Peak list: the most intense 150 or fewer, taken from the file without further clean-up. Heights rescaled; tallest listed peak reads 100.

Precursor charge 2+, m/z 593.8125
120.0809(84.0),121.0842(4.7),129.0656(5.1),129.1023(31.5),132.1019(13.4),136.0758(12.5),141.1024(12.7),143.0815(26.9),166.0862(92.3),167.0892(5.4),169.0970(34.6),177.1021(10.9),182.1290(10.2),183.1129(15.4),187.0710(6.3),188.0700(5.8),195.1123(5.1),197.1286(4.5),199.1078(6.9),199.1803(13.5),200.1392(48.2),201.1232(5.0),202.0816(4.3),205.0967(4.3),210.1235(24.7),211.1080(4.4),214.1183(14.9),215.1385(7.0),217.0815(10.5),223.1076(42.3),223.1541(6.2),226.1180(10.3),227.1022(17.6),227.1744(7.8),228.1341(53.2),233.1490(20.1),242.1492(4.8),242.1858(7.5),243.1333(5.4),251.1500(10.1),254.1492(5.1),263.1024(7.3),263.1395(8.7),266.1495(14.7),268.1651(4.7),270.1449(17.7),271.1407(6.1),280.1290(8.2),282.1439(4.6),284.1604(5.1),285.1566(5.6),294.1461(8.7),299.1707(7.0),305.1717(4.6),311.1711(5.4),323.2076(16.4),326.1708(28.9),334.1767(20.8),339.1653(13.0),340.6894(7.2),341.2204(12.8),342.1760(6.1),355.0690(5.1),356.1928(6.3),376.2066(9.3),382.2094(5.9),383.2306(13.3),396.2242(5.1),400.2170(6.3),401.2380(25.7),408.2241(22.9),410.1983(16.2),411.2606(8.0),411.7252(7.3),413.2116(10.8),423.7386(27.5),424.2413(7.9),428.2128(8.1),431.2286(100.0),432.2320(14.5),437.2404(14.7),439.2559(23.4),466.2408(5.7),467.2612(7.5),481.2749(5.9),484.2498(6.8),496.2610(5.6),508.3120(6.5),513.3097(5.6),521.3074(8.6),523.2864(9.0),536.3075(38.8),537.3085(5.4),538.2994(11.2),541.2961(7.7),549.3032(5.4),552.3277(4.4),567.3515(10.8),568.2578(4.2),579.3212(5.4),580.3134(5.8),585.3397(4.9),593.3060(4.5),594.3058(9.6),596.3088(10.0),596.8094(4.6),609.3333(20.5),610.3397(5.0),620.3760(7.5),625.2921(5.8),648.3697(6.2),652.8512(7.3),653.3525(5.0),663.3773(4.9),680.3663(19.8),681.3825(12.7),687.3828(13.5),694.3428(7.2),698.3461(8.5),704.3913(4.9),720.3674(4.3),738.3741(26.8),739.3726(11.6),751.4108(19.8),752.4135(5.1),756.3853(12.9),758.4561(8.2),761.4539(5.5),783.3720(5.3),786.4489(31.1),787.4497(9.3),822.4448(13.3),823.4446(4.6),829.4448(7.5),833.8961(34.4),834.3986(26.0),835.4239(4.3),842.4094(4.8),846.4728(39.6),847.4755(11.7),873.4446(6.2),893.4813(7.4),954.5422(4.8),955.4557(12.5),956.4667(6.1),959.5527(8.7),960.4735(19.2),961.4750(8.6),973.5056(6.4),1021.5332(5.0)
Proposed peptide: AAAPGIGAAAAAAGF
Match confidence: 0.99
Modifications: none
Chemical formula: C53H83N15O16
Theoretical neutral mass: 1185.6142 Da
Cleavages seen: 12 of 14
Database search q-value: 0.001
Precursor neutral mass: 1185.610 Da
Fragment matches:
166.0862 y1
223.1076 y2
294.1461 y3
973.5056 y12
143.0815 b2
214.1183 b3
311.1711 b4
481.2749 b6
538.2994 b7
609.3333 b8
680.3663 b9
751.4108 b10
822.4448 b11
893.4813 b12
1021.5332 b14
205.0967 y2-H2O
226.1180 internal APG
242.1492 internal IGA
268.1651 internal PGI
271.1407 internal GAAA
285.1566 internal AAAA
299.1707 internal GIGA
396.2242 internal PGIGA
467.2612 internal PGIGAA
120.0809 imm(F)
121.0842 imm(F) M+1
167.0892 y1 M+1
610.3397 b8 M+1
752.4135 b10 M+1
823.4446 b11 M+1
Probably mixed in: QVIPEVIKNF (2+), giving b2 228.1341, y2 280.1290, b3 341.2204, y3 408.2241, y4 521.3074, y5 620.3760, y7 846.4728, y8 959.5527

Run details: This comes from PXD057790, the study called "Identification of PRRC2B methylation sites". The sample under study is from Homo sapiens. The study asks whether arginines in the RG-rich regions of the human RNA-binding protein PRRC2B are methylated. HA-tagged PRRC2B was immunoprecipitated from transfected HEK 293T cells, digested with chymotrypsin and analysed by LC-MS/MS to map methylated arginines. Recorded for this sample: strain: HEK 293T; extract: chymotrypsin digest. Digestion: chymotrypsin. The mass spectrometer used was Q Exactive, with HCD as the fragmentation method.